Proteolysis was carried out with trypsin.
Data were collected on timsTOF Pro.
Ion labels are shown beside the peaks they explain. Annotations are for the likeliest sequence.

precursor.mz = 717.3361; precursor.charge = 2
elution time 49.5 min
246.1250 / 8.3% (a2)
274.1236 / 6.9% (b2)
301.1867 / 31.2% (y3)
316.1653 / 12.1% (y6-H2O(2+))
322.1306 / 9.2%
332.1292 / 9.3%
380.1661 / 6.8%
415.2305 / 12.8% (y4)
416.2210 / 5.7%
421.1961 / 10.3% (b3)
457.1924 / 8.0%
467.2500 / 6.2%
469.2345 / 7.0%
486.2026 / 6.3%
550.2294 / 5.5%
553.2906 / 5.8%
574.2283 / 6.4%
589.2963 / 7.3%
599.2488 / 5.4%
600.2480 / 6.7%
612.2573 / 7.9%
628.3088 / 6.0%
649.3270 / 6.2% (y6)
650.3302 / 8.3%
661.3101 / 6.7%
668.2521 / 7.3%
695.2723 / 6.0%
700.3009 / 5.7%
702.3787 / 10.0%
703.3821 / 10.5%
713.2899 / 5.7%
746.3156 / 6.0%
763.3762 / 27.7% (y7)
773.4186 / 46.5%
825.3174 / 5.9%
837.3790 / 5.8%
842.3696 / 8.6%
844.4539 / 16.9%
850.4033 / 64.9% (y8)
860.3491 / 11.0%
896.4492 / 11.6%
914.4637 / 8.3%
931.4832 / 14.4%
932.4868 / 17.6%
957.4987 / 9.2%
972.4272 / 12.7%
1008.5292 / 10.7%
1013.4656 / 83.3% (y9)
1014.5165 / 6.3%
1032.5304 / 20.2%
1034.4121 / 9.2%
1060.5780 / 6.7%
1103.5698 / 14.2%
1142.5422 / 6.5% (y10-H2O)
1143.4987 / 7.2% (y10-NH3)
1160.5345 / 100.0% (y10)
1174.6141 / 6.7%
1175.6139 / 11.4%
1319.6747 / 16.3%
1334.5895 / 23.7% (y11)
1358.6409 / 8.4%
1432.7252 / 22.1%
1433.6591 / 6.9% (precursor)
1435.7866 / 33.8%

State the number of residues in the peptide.
Its length is 12 residues.

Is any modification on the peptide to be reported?
Yes, it has propionamide on C2.

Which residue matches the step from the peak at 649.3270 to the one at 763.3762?
The gap equals 114.0492 and corresponds to asparagine (N), which has a residue mass of 114.0429.

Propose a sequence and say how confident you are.
VC(+71.04)FYSNSFNPGK
Confidence: 0.99

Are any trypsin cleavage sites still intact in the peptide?
Zero missed sites.